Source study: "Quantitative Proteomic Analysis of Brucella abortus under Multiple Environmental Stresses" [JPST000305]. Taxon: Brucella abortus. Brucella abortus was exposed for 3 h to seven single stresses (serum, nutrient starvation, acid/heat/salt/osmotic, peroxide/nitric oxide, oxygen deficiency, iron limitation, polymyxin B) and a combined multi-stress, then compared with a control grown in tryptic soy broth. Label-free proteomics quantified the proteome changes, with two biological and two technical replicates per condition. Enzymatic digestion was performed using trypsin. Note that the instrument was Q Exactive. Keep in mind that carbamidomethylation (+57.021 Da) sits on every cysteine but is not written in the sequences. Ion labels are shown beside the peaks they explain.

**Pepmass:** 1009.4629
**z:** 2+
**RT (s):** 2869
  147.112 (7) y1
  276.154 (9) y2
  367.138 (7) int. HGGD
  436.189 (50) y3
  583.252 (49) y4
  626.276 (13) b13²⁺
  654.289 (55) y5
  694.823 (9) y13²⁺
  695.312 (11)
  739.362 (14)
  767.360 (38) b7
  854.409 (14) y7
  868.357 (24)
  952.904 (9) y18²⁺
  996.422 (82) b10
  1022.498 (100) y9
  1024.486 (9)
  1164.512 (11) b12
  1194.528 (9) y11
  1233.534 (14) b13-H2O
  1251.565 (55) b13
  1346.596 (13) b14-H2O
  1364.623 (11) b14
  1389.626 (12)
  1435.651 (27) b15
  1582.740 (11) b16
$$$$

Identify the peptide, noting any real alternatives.
LGICGEHGGDPASIAFCEK
Confidence in the match: high, 99%

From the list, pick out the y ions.
y1, y2, y3, y4, y5, y7, y9, y11, y13 and y18.

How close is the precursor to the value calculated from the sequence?
m/z calculated: 1009.4589. Resulting error: +3.9 ppm.

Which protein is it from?
Pyruvate, phosphate dikinase (ppdK, Q57EM2), residues 841 to 859.